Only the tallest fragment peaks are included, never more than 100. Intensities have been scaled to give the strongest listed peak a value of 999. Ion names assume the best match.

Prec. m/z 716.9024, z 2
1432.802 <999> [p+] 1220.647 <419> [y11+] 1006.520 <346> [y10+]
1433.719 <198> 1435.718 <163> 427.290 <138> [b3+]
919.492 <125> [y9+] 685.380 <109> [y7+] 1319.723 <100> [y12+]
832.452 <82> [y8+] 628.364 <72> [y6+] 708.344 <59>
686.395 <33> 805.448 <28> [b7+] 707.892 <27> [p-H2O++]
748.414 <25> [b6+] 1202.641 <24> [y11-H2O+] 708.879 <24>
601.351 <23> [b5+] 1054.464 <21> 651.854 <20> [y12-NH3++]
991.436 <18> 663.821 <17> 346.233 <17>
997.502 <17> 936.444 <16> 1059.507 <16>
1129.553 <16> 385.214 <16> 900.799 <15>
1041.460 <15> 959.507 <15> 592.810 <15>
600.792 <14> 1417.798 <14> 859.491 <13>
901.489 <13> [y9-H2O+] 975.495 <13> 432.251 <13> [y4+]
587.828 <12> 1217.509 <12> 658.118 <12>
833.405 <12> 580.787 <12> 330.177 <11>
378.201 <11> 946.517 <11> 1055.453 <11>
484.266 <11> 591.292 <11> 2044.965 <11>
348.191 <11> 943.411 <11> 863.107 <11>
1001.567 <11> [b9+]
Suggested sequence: IVK[hydroxyisobutyryl]SSFGPVGLDK (90%)
PTMs: hydroxyisobutyrylation on K3
Monoisotopic mass: 1431.7973 Da
Bonds covered: 8 of 12
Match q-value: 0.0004
Protein: T-complex protein 1 subunit alpha (Tcp1, P11983)
Location: 31-43
Species: Mus musculus
Measured neutral mass: 1431.790 Da
Specificity: one end was not made by the enzyme
Residues whose order the peaks leave open: P8-V9, G10-K13

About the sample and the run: organism=Mus musculus. Sample details: material: kidney. Protein digestion was performed with trypsin. MS used: timsTOF Pro. Fragment m/z values are singly charged equivalents where a charge could be assigned, and as recorded otherwise.